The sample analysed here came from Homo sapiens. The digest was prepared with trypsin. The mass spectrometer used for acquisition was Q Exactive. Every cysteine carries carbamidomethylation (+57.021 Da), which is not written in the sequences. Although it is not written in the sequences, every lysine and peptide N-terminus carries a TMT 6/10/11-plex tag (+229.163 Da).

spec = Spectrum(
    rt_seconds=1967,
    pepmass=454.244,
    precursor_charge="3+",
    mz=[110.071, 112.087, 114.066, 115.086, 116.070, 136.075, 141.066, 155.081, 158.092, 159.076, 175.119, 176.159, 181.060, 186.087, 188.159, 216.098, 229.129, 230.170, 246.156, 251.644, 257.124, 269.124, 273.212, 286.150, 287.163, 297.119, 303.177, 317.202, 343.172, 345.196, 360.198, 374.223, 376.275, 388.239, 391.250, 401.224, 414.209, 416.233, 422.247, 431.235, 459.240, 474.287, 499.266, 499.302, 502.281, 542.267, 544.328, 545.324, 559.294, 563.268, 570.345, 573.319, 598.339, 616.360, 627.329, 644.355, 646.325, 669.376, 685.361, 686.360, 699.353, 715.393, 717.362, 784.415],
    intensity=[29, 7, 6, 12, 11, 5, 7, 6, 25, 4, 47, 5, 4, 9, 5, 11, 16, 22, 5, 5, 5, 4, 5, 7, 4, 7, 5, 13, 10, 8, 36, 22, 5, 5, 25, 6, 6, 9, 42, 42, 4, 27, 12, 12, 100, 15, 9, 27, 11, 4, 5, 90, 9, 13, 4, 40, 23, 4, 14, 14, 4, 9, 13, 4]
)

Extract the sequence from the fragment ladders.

Given a precursor m/z of 454.244 and a charge of 3+, the neutral mass equals 1359.710 Da.

y series read C-terminus first; origin at water plus a proton (19.018):
y1 175.119: +156.101 = R
y2 246.156: +71.037 = A
y3 303.177: +57.021 = G
y4 360.198: +57.021 = G
y5 431.235: +71.037 = A
y6 559.294: +128.059 = Q
y7 646.325: +87.031 = S
y8 717.362: +71.037 = A
Gap between the last y ion and the whole peptide (MH+): 643.36 = a gap, left open

b ladder from the N-terminus, baseline proton = 1.007:
b1 317.202: +316.195 = S with the terminal +229.16
b2 374.223: +57.021 = G
b3 502.281: +128.058 = Q
b4 573.319: +71.038 = A
b5 644.355: +71.036 = A
b6 715.393: +71.038 = A

The peptide matched here is SGQAAASQAGGAR; its mass is calculated as 1359.706 Da.

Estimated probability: 0.99
Identified fragments:
112.087	Imm-R-17
141.066	int(AS-18)
158.092	y1-17
159.076	int(AS)
175.119	y1
186.087	int(GQ)
216.098	int(SQ)
229.129	y2-17
230.170	tag ion
246.156	y2
257.124	int(GQA)
286.150	y3-17
303.177	y3
317.202	b1
343.172	y4-17
360.198	y4
374.223	b2
414.209	y5-17
431.235	y5
474.287	a3
502.281	b3
542.267	y6-17
545.324	a4
559.294	y6
573.319	b4
616.360	a5
627.329	b5-17
644.355	b5
646.325	y7
699.353	y8-18
715.393	b6
717.362	y8
784.415	b7-18